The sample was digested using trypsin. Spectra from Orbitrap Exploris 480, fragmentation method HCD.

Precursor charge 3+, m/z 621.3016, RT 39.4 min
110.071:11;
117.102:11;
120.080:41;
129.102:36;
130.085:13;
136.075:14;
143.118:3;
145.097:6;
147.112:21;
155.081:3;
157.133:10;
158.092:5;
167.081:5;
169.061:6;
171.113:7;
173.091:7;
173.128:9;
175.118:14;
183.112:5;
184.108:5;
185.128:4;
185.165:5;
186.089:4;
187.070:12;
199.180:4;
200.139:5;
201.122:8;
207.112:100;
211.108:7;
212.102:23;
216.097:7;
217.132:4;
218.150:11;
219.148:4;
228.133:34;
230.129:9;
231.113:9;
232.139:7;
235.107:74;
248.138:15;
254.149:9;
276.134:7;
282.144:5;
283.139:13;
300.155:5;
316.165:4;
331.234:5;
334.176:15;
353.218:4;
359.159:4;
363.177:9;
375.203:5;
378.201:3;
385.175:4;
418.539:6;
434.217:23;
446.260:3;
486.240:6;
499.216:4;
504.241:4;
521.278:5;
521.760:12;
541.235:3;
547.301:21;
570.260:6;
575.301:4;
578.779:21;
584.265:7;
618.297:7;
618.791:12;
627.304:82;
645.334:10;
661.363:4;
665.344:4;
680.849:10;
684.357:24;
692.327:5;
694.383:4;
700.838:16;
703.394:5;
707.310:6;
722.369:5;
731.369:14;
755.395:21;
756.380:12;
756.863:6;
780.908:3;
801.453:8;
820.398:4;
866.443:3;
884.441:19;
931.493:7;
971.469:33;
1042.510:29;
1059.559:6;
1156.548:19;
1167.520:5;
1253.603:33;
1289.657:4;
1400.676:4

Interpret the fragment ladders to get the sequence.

In neutral form, the 3+ precursor at m/z 621.3016 has a mass of 1860.883 Da.

Start at 19.018 (water plus a proton) and follow the y series from the C-terminus:
y1 175.118: +156.100 = R
y2 232.139: +57.021 = G
y3 363.177: +131.038 = M
y4 434.217: +71.040 = A
y5 547.301: +113.084 = L/I
y6 684.357: +137.056 = H
y7 755.395: +71.038 = A
y8 884.441: +129.046 = E
y9 971.469: +87.028 = S
y10 1042.510: +71.041 = A
y11 1156.548: +114.038 = N
y12 1253.603: +97.055 = P
y13 1400.676: +147.073 = F
Delta mass, final y ion to intact peptide (MH+): 461.21 = residues not identified by this step

b fragments, read from the N-terminus, starting with one proton (1.007):
b2 235.107: +234.100 = a mass that would fit A + Y, or F + S, or H + P
b3 334.176: +99.069 = V
b ion 820.398: +486.222 = residues not identified by this step

Given the precursor mass, the b ion at 334.176 and the y ion at 1400.676 break bonds that are 128.05 apart: Q

Reading, N- to C-terminus: {234.100}VQFPNASEAHLAMGR (unresolved stretches are given as masses). Mass does not tell L from I, so L stands for either.

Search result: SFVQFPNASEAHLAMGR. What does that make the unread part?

234.100: SF, 234.100 by calculation
Its calculated mass is 1860.894 Da, and the precursor gives 1860.883.

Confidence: 99%
Ion assignments: 110.071 imm H | 120.080 imm F | 157.133 internal-LA-CO | 158.092 y1-NH3 | 175.118 y1 | 184.108 internal-PN-CO | 185.128 internal-LA | 200.139 internal-VQ-CO | 207.112 a2 | 212.102 internal-PN | 228.133 internal-VQ | 232.139 y2 | 235.107 b2 | 248.138 internal-QF-CO | 276.134 internal-QF | 283.139 internal-PNA | 316.165 b3-H2O | 334.176 b3 | 363.177 y3 | 375.203 internal-FVQ | 378.201 y7++ | 434.217 y4 | 486.240 y9++ | 499.216 internal-PNASE | 521.760 y10++ | 547.301 y5 | 570.260 y11-NH3++ | 578.779 y11++ | 618.297 y12-H2O++ | 618.791 y12-NH3++ | 627.304 y12++ | 684.357 y6 | 692.327 y13-NH3++ | 700.838 y13++ | 755.395 y7 | 820.398 b7 | 884.441 y8 | 971.469 y9 | 1042.510 y10 | 1156.548 y11 | 1253.603 y12 | 1400.676 y13